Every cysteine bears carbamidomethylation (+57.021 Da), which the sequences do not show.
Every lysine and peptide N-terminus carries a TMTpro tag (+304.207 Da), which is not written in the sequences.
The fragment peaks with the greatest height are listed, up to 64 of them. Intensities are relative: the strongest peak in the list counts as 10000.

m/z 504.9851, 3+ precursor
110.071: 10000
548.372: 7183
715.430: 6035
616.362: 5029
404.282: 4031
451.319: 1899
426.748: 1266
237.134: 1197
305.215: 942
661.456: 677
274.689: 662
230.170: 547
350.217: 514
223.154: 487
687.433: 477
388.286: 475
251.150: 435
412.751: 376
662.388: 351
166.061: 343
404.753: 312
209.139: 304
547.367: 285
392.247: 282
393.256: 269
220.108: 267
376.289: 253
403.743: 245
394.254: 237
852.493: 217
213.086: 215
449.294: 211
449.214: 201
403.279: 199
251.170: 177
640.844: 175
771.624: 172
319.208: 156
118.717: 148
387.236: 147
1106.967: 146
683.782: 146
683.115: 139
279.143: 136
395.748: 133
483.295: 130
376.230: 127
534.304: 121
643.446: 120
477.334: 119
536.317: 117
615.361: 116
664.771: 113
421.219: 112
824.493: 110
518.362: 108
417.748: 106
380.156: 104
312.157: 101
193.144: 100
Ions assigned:
110.071 → imm H
548.372 → y2
715.430 → b4
616.362 → b3
404.282 → b1
451.319 → y1
426.748 → b5++
237.134 → internal VH
305.215 → whole tag
661.456 → y3
274.689 → y2++
350.217 → internal VHL
223.154 → internal HL-CO
687.433 → a4
251.150 → internal HL
209.139 → internal VH-CO
376.289 → a1
852.493 → b5
213.086 → internal PD
449.294 → y5++
449.214 → internal PDVH
643.446 → y3-H2O
824.493 → a5
312.157 → internal PDV
Putative peptide: VPDVHLPK, 99%
Mods: only the fixed ones
Theoretical neutral mass: 1511.9321 Da
Protein: Periaxin (PRX, Q9BXM0)
Location: 763-770
Species: Homo sapiens
Residues whose order the peaks leave open: P2-D3

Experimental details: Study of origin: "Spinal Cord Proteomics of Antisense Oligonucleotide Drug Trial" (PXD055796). Material from Homo sapiens was analysed. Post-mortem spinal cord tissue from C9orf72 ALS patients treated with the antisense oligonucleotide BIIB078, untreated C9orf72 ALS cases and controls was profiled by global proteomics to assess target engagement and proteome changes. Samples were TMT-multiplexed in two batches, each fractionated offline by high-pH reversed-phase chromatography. Experimental condition: run type: fraction series; material: spinal cord tissue; extract: high-pH reversed-phase peptide fraction; fraction: 06. The sample was digested using trypsin. Setup: Orbitrap Astral, HCD.